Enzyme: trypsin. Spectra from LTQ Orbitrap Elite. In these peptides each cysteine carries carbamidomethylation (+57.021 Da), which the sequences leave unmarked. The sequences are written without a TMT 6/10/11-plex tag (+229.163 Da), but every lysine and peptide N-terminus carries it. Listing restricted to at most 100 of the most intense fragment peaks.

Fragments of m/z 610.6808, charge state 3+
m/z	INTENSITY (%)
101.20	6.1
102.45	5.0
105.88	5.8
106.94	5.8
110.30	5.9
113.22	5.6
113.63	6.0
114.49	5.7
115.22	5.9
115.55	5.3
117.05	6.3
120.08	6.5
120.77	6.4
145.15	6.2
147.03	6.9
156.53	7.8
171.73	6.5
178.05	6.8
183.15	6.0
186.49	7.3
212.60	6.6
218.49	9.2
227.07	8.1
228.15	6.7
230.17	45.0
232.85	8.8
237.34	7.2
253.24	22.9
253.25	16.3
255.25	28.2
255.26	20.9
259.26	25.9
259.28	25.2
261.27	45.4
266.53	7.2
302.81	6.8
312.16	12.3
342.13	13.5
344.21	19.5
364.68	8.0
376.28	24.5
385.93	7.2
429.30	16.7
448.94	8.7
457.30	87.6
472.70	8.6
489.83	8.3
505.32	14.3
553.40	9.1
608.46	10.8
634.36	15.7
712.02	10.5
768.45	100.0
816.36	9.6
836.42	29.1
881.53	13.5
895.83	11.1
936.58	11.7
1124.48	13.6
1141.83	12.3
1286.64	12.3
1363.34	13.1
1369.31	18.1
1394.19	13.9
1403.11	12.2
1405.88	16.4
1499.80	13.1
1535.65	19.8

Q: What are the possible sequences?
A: NLPVDLLSDEEK
Conf.: 99%

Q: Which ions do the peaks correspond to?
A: 230.17 whole tag | 312.16 internal PVD | 344.21 b_1 | 376.28 y_1 | 429.30 a_2 | 457.30 b_2 | 505.32 y_2 | 634.36 y_3 | 768.45 b_5 | 836.42 y_5 | 881.53 b_6

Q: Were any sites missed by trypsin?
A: Zero missed sites.